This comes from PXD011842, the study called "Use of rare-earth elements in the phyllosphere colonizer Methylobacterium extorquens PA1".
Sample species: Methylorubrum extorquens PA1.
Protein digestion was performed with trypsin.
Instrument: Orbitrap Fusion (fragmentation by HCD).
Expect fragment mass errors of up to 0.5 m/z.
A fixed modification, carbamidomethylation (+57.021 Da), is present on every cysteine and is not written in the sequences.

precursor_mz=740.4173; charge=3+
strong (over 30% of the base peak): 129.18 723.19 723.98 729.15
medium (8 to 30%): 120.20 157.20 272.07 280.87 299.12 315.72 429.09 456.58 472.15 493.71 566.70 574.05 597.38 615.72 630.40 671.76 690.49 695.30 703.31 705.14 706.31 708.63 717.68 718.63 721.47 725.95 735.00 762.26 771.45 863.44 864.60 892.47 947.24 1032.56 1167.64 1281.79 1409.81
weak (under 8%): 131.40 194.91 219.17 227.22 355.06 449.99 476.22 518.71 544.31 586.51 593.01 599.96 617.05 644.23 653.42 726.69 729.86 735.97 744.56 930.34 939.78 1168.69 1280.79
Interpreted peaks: 120.20 = immonium F; 129.18 = a2 or y1-H2O; 157.20 = b2; 272.07 = b3; 315.72 = y6++; 472.15 = b5; 630.40 = y6; 705.14 = y12++; 721.47 = y19+++; 744.56 = y7; 1032.56 = y18++; 1167.64 = y10; 1168.69 = y10 isotope; 1280.79 = y11
Call: GVDAEILLKLEFFNPISSVK
Assignment confidence: probable
Next best: -
Modified residues: none; Theoretical neutral mass: 2218.2249 Da; Precursor mass error: +2.3 ppm; Cleavages seen: 9 of 19; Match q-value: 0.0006; Precursor neutral mass: 2218.230 Da; Residues whose order the peaks leave open: A4-E5, E11-F13, P15-K20